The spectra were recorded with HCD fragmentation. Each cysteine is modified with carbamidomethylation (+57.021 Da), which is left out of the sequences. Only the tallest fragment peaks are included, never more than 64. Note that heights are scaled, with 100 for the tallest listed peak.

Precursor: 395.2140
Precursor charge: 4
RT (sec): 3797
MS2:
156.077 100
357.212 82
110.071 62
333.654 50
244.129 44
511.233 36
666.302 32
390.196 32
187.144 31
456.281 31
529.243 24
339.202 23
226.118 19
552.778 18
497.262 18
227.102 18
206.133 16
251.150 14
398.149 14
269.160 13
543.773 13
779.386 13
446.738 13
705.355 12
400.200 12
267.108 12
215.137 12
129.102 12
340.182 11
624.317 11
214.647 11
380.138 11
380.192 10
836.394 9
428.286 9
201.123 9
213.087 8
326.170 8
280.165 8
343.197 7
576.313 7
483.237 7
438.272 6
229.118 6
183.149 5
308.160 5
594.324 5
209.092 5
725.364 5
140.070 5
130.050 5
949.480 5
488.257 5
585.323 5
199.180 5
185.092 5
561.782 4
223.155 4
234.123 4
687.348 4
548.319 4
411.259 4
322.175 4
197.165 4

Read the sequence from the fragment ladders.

Given a precursor m/z of 395.2140 and a charge of 4+, the neutral mass equals 1576.827 Da.

In the y series, reading runs from the C-terminus and begins at water plus a proton (19.018):
y1 156.077: +137.059 = H
y2 269.160: +113.083 = L/I
y3 400.200: +131.040 = M
y4 529.243: +129.043 = E
y5 666.302: +137.059 = H
y6 779.386: +113.084 = L/I
From the last y ion to the whole peptide (MH+): 798.45 = an unassigned stretch

b series read N-terminus first; origin at a proton (1.007):
b2 244.129: +243.122 = tentatively D + K, or R + S, order unknown
b3 357.212: +113.083 = L/I
b4 456.281: +99.069 = V
b5 585.323: +129.042 = E

b 585.323 plus y 779.386 differs from the neutral mass plus two protons by 214.13 = tentatively L/I + T, order unknown

These steps get as far as [gap 243.122]LVE[gap 214.13]LHEMLH, leaving the gaps open. I and L are not distinguished.

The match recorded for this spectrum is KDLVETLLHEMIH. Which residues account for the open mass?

243.122 = KD (calculated 243.122)
214.13 = TL (calculated 214.132)
Total: 1576.828 Da calculated, 1576.827 Da from the precursor.

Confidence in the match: 0.99
Ion assignments: 110.071 -> imm H, 156.077 -> y1, 187.144 -> int(TL-CO), 201.123 -> int(DL-CO), 215.137 -> int(TL), 226.118 -> b2-H2O, 227.102 -> b2-NH3, 229.118 -> int(DL), 244.129 -> b2, 251.150 -> y2-H2O, 267.108 -> int(HE), 269.160 -> y2, 333.654 -> y5++, 339.202 -> b3-H2O, 340.182 -> b3-NH3, 357.212 -> b3, 380.138 -> int(HEM-H2O), 380.192 -> int(LHE), 390.196 -> y6++, 398.149 -> int(HEM), 400.200 -> y3, 428.286 -> a4, 438.272 -> b4-H2O, 446.738 -> y7++, 456.281 -> b4, 488.257 -> y8-H2O++, 497.262 -> y8++, 511.233 -> y4-H2O, 529.243 -> y4, 552.778 -> y9-H2O++, 561.782 -> y9++, 585.323 -> b5, 666.302 -> y5, 779.386 -> y6